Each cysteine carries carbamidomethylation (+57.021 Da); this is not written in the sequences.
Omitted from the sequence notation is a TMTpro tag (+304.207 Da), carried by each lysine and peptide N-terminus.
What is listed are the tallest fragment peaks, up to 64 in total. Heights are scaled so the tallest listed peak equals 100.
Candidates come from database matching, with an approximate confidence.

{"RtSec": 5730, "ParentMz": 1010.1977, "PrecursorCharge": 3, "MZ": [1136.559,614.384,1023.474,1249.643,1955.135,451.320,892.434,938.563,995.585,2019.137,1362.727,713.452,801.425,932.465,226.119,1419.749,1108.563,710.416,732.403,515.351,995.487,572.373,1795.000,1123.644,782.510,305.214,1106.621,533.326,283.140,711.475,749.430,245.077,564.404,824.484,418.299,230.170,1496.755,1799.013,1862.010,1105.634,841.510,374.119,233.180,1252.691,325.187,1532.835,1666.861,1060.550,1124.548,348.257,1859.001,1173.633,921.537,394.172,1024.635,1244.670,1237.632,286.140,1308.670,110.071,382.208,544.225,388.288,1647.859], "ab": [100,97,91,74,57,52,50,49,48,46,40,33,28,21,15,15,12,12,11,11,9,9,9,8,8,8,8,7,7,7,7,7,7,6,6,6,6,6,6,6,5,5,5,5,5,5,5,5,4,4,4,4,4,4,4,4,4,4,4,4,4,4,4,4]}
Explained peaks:
mz,ion
451.320,y1 +K
614.384,y2 +Y
713.452,y3 +V
841.510,y4 +Q
938.563,y5 +P
995.585,y6 +G
1123.644,y7 +Q
1252.691,y8 +E
1496.755,y10 +DE
1666.861,y12 +GI
515.351,b2 +PL
572.373,b3 +G
732.403,b4 +C
892.434,b5 +C
1023.474,b6 +M
1136.559,b7 +I
1249.643,b8 +L
1362.727,b9 +I
1419.749,b10 +G
1532.835,b11 +I
1647.859,b12 +D
824.484,y4-NH3
921.537,y5-NH3
1106.621,y7-NH3
1108.563,a7
226.119,internal-PQ
245.077,internal-DE
283.140,internal-QGP
286.140,internal-GID
325.187,internal-PQV
374.119,internal-DEE
382.208,internal-GPQV
305.214,cleaved tag
Likeliest peptide: PLGCCMILIGIDEEQGPQVYK (0.98)
Modifications: only the fixed ones; Formula: C121[13C]14H220N28[15N]4O39S3; Calculated mass: 3027.5729 Da; Error: -0.5 ppm; Matched intensity: 72%; Backbone bonds with an ion: 19 of 20; From protein: Proteasome subunit alpha type-6 (Psma6, P60901); Species: Rattus norvegicus

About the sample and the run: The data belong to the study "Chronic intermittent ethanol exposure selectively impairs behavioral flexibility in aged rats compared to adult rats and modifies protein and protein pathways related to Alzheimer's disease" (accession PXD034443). The specimen is from Rattus norvegicus. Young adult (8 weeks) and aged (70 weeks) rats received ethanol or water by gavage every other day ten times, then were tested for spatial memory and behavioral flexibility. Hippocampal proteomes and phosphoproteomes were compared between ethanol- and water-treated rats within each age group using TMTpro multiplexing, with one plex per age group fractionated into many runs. Sample conditions: material: hippocampus; time: aged (70 weeks old at start); tmt mix: ethanol gavage and water gavage rats; fraction: 8. Cleaved with trypsin. The experiment used Q Exactive HF as its mass spectrometer.